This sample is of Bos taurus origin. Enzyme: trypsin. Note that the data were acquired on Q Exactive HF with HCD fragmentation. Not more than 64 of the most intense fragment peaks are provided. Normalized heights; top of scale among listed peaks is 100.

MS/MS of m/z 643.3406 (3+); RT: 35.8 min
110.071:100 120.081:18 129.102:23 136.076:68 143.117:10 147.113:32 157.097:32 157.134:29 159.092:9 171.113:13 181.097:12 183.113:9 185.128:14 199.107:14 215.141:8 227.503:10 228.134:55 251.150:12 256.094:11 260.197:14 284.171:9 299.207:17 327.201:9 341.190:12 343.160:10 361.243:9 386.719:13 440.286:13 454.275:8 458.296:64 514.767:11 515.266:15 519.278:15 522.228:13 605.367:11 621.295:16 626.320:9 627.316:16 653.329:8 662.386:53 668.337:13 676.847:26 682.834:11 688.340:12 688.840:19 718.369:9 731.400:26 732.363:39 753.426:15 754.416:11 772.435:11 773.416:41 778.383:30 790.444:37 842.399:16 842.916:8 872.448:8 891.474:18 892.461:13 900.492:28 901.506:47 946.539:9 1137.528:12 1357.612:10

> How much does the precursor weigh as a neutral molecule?
1927.000 Da, found by subtracting 1.00728 from the m/z and multiplying the difference by 3.

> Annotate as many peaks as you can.
mz,ion
110.071,imm(H)
120.081,imm(F)
129.102,y1-H2O
147.113,y1
157.134,a2
185.128,b2
284.171,y2
341.190,y3
343.160,VQD internal
454.275,y4
514.767,b9²⁺
519.278,y9²⁺
688.340,b12²⁺
688.840,b12²⁺ 13C
753.426,y7
778.383,b7
872.448,y15²⁺
891.474,b8
900.492,y8

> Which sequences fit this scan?
AINHVQDIHFEAVIGHK (confidence 0.99)

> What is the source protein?
17beta-estradiol 17-dehydrogenase (HSD17B13, Q29RS1), residues 280 to 296.